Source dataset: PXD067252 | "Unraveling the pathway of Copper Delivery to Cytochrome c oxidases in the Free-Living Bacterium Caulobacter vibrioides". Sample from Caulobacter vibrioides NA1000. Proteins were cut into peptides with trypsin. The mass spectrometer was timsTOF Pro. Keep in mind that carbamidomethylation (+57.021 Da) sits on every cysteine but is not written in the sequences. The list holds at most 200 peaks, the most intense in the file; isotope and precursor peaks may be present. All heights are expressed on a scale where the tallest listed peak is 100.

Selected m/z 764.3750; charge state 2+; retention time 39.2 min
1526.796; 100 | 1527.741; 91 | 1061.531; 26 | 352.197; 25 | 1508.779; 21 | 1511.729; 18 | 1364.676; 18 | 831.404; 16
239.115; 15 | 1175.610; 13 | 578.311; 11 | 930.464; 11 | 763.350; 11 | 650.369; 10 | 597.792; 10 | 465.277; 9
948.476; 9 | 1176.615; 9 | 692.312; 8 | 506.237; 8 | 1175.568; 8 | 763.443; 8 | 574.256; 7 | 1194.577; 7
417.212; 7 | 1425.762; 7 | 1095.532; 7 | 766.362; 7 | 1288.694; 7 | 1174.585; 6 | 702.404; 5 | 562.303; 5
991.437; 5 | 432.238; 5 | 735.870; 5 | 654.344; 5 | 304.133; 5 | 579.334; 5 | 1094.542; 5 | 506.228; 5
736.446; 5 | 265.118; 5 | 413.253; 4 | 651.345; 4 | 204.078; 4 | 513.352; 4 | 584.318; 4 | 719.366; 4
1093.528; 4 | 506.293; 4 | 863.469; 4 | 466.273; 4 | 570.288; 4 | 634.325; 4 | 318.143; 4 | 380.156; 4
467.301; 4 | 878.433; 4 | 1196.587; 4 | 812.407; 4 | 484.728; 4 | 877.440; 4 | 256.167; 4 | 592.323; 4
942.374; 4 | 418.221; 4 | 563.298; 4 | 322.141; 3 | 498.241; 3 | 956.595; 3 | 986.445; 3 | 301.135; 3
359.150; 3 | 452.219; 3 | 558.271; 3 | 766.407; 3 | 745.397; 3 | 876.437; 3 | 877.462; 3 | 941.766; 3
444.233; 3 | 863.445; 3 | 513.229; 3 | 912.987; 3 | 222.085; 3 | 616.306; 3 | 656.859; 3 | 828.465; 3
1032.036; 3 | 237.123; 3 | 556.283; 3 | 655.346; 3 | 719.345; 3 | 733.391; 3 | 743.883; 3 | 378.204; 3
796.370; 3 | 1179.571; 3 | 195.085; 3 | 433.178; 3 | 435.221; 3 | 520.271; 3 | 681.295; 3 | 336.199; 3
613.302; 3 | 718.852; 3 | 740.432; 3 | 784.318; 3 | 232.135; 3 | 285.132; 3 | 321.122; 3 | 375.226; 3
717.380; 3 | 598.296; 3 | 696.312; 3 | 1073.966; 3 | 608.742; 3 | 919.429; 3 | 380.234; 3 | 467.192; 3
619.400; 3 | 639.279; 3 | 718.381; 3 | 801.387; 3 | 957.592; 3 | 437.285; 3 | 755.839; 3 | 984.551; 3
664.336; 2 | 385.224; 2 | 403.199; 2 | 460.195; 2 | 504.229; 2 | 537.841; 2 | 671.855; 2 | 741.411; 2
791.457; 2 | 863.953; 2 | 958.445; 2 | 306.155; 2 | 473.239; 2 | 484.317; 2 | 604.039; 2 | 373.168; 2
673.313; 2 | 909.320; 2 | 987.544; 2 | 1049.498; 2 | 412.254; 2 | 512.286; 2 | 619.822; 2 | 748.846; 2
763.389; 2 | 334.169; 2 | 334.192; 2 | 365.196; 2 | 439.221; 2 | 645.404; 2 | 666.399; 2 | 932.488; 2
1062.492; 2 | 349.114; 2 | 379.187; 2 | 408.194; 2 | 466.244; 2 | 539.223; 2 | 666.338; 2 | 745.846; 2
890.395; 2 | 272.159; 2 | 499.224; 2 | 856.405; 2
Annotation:
432.24 y4
831.40 y7 +DHF
930.46 y8 +V
1093.53 y9 +Y
1194.58 y10 +T
597.79 y10^2
654.34 y11^2 +L
1364.68 y12 +G
334.17 b3 +YGL
435.22 b4 +T
417.21 b4-H2O
1527.74 precursor
598.30 y10^2 isotope
Peptide call: YGLTYVDHFLDGK (0.90)
Elemental formula: C72H102N16O21; Calculated monoisotopic mass: 1526.7405 Da; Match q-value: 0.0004; Protein: TonB-dependent receptor (CCNA_00573, A0A0H3C423); Protein positions: 236-248; Species: Caulobacter vibrioides; Measured neutral mass: 1526.735 Da; Order not fixed by the main ion series: D7-F9, L10-K13
Probable co-eluting peptide: THLLNALAWEAMR [z=2] - b2 239.12, b3 352.20, b4 465.28, y4 506.24, y5 692.31, y6 763.35, b7 763.44, y7 876.44